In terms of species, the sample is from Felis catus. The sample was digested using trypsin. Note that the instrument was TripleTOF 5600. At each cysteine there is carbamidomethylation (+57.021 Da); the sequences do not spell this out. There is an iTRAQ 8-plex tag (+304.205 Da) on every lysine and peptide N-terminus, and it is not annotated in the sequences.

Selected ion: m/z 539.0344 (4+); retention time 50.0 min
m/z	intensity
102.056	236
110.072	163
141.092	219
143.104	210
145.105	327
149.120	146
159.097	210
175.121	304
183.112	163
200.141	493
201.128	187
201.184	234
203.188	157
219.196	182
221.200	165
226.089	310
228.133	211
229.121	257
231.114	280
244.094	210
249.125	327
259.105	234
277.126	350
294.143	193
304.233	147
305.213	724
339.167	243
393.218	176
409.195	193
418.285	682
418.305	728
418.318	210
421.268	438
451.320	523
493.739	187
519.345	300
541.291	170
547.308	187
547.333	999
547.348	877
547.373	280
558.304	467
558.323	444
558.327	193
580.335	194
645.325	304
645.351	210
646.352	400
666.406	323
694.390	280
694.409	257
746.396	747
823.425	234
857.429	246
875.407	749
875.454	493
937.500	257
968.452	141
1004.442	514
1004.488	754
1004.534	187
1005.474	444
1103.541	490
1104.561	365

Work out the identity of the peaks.
y1 +R at 175.121, y4 +HFV at 558.323, y5 +S at 645.351, y6 +T at 746.396, y7 +E at 875.454, y8 +E at 1004.488, y9 +V at 1103.541, b1 +L at 418.305, b2 +E at 547.333, b3 +F at 694.409, b5 +EN at 937.500, y4-NH3 at 541.291, y7-H2O at 857.429, y8-H2O²⁺ at 493.739, a2 at 519.345, a3 at 666.406, immonium E at 102.056, immonium H at 110.072, tag ion at 305.213

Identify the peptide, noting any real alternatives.
LEFENLVEETSHFVR
Estimated confidence: 0.99

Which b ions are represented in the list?
b1, b2, b3 and b5.

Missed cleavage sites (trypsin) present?
No site was missed.